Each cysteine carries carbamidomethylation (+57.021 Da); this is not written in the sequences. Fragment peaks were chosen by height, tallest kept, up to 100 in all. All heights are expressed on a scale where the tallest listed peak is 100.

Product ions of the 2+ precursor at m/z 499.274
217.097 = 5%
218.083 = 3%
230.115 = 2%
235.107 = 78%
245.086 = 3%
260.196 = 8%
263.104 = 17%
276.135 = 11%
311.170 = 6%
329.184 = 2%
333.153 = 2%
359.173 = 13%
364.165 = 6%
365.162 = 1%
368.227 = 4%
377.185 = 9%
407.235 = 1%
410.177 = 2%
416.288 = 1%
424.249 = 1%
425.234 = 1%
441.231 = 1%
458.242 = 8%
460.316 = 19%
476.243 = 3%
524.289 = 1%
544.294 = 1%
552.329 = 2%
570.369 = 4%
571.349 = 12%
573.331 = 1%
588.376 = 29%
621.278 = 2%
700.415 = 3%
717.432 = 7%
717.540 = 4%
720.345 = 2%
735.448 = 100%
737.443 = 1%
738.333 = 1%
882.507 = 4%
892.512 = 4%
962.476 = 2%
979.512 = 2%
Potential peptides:
- DFFQTVIK - 0.99
Modified residues: none
Share of listed intensity explained: 83%
Bonds covered: 5 of 7
Protein: Glutathione S-transferase kappa (gstk1.L, A0A1L8FIX2)
Position in protein: 85-92
Measured neutral mass: 996.533 Da
Peaks accounted for: [(230.115, "QT internal"), (235.107, "a2"), (260.196, "y2"), (263.104, "b2"), (276.135, "FQ internal"), (329.184, "QTV internal"), (359.173, "FQT-H2O internal"), (368.227, "y6 2+"), (377.185, "FQT internal"), (410.177, "b3"), (460.316, "y4"), (570.369, "y5-H2O"), (571.349, "y5-NH3"), (588.376, "y5"), (621.278, "b5-H2O"), (717.432, "y6-H2O"), (720.345, "b6-H2O"), (735.448, "y6"), (882.507, "y7")]

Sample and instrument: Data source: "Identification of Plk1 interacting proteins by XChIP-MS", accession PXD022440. Sampled organism(s): Xenopus laevis. The sample: material: chromatin immunoprecipitate from sperm nuclei replicated in egg extract; extract: formaldehyde cross-linked chromatin immunoprecipitation, in-gel tryptic digest. Digestion protease: trypsin. Data were collected on TripleTOF 4600.